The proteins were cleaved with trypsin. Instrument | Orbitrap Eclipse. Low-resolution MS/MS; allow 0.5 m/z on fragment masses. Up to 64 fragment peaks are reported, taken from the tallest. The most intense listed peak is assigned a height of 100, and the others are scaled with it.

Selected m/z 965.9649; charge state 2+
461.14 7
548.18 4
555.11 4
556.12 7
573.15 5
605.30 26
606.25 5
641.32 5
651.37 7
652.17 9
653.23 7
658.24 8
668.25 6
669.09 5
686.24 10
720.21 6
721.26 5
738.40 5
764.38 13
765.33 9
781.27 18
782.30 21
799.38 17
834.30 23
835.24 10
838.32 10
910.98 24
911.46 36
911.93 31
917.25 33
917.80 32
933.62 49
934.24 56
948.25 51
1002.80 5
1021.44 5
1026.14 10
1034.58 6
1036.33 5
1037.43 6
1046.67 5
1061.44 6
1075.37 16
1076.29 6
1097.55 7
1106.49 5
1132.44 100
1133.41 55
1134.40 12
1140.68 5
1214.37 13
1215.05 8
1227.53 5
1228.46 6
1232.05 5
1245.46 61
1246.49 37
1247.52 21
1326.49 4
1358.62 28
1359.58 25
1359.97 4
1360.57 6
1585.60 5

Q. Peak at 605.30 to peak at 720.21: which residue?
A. That is a gap of 114.91, so it matches aspartate (D) (residue mass 115.03).

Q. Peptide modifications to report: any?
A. No, none to report.

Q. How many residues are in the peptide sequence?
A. 19 residues long.

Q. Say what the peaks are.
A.
| m/z | ion |
|---|---|
| 461.14 | y4 |
| 548.18 | y5 +S |
| 605.30 | y6 +G |
| 720.21 | y7 +D |
| 834.30 | y8 +N |
| 1075.37 | y11 +LGA |
| 1132.44 | y12 +G |
| 1245.46 | y13 +L |
| 1358.62 | y14 +I |
| 573.15 | b5 |
| 686.24 | b6 +I |
| 799.38 | b7 +L |
| 1097.55 | b11 |
| 1326.49 | b13 +ND |
| 1585.60 | b16 +GSD |
| 1227.53 | y13-H2O |
| 1228.46 | y13-NH3 |
| 555.11 | b5-H2O |
| 556.12 | b5-NH3 |
| 668.25 | b6-H2O |
| 781.27 | b7-H2O |
| 782.30 | b7-NH3 |
| 838.32 | b8-H2O |
| 658.24 | a6 |
| 606.25 | y6 isotope |
| 835.24 | y8 isotope |
| 1076.29 | y11 isotope |
| 1133.41 | y12 isotope |
| 1246.49 | y13 isotope |
| 1359.58 | y14 isotope |

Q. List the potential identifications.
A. {"TNNGWILGLGANDGSDAQK": "99%"}